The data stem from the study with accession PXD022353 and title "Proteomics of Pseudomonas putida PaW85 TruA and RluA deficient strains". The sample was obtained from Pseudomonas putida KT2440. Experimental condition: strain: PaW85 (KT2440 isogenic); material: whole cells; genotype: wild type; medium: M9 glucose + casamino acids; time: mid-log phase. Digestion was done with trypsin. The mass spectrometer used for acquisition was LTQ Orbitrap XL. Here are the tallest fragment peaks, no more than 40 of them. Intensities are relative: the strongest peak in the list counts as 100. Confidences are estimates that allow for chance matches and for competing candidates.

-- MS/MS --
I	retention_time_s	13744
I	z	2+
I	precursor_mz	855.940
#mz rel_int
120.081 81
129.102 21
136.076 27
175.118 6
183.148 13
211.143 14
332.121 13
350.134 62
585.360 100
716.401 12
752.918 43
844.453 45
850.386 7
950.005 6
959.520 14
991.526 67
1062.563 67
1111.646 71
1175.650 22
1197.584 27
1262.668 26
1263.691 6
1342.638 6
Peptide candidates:
1) FSDVSLAFGAMPLLDK (99%)
Modified residues: none
Molecular formula: C79H123N17O23S
Theoretical neutral mass: 1709.8698 Da
Explained intensity: 68%
Bonds covered: 7 of 15
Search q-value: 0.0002
Organism: Pseudomonas putida
Measured neutral mass: 1709.865 Da
Labelled peaks:
120.08: immonium F
129.10: y1-H2O
183.15: int. PL-CO
211.14: int. PL
332.12: b3-H2O
350.13: b3
585.36: y5
716.40: y6
844.45: y8
991.53: y9
1062.56: y10
1175.65: y11